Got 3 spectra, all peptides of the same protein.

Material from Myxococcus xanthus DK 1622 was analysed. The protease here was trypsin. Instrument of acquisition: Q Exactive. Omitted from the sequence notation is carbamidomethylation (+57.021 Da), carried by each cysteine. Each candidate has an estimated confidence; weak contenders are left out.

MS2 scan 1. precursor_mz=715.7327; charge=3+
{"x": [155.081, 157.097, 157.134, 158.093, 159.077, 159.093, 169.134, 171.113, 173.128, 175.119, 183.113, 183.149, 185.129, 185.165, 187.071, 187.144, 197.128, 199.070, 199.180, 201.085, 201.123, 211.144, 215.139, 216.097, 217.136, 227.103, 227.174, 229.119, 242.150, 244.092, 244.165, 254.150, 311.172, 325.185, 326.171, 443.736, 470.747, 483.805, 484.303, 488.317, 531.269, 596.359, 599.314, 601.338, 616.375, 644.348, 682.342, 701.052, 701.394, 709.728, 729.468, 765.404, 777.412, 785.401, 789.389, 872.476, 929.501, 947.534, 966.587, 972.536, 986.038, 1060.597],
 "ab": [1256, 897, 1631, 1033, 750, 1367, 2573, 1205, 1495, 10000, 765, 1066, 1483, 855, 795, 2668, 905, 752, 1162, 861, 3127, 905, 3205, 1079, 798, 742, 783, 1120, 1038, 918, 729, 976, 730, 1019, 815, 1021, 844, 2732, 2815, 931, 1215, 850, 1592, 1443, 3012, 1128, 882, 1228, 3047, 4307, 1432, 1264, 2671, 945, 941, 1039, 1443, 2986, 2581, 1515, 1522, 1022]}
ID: LTERTREAIQSMLQSLLR - very strong, 99%
Annotation:
y1-NH3 158.093
y1 175.119
a2 187.144
b2-H2O 197.128
b2 215.139
b3-H2O 326.171
b7^2 443.736
b8-NH3^2 470.747
y4 488.317
b5 601.338
y5 616.375
prec-H2O^3 709.728
y6 729.468
b13^2 765.404
b16^2 929.501
y8 947.534
b17^2 986.038

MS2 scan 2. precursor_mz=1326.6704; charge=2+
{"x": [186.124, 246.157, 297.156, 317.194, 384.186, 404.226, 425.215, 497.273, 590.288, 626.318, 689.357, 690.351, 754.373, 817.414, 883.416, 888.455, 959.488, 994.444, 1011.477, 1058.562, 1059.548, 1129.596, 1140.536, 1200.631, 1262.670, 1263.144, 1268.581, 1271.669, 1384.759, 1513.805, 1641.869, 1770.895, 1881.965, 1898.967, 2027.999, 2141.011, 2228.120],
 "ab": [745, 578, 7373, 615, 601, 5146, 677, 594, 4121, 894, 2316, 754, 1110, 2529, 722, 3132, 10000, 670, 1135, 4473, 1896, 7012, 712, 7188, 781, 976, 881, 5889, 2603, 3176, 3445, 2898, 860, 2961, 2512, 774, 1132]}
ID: GAPAQSLEQEQELAAAVAAQVADSAAR - very strong, 99%
Annotation:
y2 246.157
b4 297.156
y3 317.194
internal PAQS 384.186
y4 404.226
b5 425.215
internal PAQSL 497.273
y6 590.288
internal PAQSLE 626.318
y7 689.357
b8 754.373
y8 817.414
y9 888.455
y10 959.488
b10-NH3 994.444
b10 1011.477
y11 1058.562
y12 1129.596
y13 1200.631
b12 1268.581
y14 1271.669
y15 1384.759
y16 1513.805
y17 1641.869
y18 1770.895
y19 1898.967
y20 2027.999
y22 2228.120

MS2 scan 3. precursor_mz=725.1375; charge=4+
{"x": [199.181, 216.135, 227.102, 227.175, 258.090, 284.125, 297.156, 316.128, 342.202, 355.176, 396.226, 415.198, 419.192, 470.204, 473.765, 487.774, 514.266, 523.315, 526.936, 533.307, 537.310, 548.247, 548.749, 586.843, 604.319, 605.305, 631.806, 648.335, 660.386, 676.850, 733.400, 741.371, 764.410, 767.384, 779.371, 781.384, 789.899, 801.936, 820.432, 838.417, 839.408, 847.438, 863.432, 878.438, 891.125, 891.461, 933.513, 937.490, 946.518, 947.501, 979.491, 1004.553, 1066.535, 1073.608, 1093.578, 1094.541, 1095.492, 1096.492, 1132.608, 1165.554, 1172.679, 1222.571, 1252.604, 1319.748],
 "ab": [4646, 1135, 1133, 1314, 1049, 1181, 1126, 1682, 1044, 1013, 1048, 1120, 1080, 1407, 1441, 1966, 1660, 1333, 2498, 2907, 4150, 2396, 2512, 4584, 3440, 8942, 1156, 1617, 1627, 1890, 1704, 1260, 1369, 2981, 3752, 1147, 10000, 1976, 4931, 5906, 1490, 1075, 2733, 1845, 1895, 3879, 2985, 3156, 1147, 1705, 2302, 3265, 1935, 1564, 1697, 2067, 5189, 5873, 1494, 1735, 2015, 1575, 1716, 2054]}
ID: LLDEHRPLVVFPEGYQALSKPFGER - very strong, 99%
Annotation:
a2 199.181
internal SK 216.135
internal PE 227.102
b2 227.175
internal PEG 284.125
b3 342.202
b8^2 487.774
y14^3 526.936
b9^2 537.310
b10^2 586.843
y5 605.305
y11^2 648.335
y12^2 676.850
y6 733.400
y13^2 741.371
b6 764.410
y14-NH3^2 781.384
y14^2 789.899
b14^2 801.936
y7 820.432
y15^2 863.432
y23^3 891.125
y23^3 iso1 891.461
y8 933.513
b16^2 947.501
y9 1004.553
b9 1073.608
y10 1132.608
b10 1172.679
b11 1319.748

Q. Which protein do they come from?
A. Acyltransferase (MXAN_4028, Q1D566).

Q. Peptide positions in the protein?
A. GAPAQSLEQEQELAAAVAAQVADSAAR (156-182), LLDEHRPLVVFPEGYQALSKPFGER (433-457), LTERTREAIQSMLQSLLR (548-565).

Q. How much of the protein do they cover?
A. 70 of 573 residues; coverage 12%.